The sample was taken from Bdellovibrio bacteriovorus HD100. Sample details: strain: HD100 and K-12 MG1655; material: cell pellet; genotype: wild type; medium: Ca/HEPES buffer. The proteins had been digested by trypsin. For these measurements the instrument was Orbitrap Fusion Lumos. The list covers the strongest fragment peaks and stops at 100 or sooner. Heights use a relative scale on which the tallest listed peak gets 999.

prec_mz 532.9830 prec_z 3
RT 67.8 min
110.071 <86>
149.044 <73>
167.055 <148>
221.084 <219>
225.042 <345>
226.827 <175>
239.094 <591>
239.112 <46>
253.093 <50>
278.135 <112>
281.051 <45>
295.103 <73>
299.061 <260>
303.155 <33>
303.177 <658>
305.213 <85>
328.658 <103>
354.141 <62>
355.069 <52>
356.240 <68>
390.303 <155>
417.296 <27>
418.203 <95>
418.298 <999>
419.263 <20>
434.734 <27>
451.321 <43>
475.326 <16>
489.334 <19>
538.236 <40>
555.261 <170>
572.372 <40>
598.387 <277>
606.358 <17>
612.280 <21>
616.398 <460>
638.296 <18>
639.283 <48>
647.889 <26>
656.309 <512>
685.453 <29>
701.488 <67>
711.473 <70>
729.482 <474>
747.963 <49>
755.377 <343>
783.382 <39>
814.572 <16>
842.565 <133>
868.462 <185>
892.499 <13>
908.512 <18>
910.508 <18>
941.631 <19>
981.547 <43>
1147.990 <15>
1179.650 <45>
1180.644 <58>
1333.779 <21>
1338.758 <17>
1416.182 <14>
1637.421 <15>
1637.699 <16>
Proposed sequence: [+304.2071]-IPTLLVTHDQR - 99%
Modified residues: a TMTpro tag on the N-terminus
Calculated monoisotopic mass: 1595.9320 Da
Intensity explained: 68%
Cleavages seen: 8 of 10
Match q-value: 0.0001
Precursor neutral mass: 1595.927 Da
Residues whose order the peaks leave open: P2-T3, Q10-R11
Matched peaks:
m/z 110.07: immonium H
m/z 239.11: int TH
m/z 253.09: int HD
m/z 278.14: y4²⁺
m/z 303.18: y2
m/z 305.21: intact tag
m/z 328.66: y5²⁺
m/z 354.14: int THD
m/z 390.30: a1
m/z 418.20: y3
m/z 418.30: b1
m/z 434.73: y7²⁺
m/z 538.24: y4-NH3
m/z 555.26: y4
m/z 598.39: b3-H2O
m/z 616.40: b3
m/z 638.30: y5-H2O
m/z 639.28: y5-NH3
m/z 647.89: b9²⁺
m/z 656.31: y5
m/z 701.49: a4
m/z 711.47: b4-H2O
m/z 729.48: b4
m/z 755.38: y6
m/z 814.57: a5
m/z 842.57: b5
m/z 868.46: y7
m/z 941.63: b6
m/z 981.55: y8
m/z 1179.65: y10
m/z 1180.64: y10+i